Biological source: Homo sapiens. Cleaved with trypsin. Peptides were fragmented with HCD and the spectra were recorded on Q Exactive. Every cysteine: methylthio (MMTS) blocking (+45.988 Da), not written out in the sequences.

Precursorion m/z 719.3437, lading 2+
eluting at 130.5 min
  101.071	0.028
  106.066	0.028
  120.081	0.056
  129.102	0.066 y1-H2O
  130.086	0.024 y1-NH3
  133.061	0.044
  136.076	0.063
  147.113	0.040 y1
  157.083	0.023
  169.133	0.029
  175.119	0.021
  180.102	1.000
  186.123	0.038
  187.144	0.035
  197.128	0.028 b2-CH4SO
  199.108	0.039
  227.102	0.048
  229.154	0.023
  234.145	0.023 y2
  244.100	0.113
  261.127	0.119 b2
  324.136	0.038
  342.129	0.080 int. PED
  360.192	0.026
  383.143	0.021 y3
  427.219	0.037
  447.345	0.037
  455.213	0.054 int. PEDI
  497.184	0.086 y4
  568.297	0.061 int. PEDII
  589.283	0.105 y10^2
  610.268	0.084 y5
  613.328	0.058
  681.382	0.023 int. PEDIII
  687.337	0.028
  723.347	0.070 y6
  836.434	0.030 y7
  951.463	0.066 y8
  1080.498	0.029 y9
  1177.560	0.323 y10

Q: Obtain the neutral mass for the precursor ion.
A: Taking the proton mass 1.00728 off the m/z and then multiplying by 2 gives 1436.673 Da.

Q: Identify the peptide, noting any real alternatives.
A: IM(ox)PEDIIINCSK
Estimated confidence: 99%

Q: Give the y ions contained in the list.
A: y1, y2, y3, y4, y5, y6, y7, y8, y9 and y10.

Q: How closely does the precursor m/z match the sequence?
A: From the calculated m/z, 719.3429, an error of +1.0 ppm follows.

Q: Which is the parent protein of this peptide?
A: DNA topoisomerase 1 (TOP1, P11387), residues 377 to 388.

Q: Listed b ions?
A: b2.